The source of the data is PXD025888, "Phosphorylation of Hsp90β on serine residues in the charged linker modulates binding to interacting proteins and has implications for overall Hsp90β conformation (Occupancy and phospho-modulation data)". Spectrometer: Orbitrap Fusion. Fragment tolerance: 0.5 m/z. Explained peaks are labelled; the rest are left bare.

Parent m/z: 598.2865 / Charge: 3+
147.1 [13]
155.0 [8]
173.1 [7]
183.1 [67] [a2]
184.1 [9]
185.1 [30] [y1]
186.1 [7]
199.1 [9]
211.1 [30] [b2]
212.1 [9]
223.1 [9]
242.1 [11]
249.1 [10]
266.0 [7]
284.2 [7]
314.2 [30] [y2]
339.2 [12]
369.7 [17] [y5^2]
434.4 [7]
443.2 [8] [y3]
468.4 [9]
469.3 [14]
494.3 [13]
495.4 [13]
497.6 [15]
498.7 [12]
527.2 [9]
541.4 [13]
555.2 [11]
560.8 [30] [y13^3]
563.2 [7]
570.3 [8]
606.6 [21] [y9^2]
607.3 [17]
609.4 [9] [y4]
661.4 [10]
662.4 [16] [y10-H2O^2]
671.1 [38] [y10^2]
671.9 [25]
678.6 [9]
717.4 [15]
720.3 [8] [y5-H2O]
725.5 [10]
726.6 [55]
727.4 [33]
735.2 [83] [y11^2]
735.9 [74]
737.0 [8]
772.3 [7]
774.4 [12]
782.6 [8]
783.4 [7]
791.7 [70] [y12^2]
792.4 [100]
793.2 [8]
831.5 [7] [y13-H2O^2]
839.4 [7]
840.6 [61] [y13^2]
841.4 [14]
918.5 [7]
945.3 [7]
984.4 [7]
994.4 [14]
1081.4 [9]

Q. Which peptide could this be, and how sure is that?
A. LPLQESEEEER[+10.0083]EER[+10.0083] [firm]

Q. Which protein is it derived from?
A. Nuclear autoantigen Sp-100 (SP100, P23497), residues 152 to 165.

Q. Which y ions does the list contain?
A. y1, y2, y3, y4, y5, y9, y10, y11, y12 and y13.

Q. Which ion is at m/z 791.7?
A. m/z 791.7 is y12^2: the last 12 residues (LQESEEEEREER), charge 2+.

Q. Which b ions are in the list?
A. b2.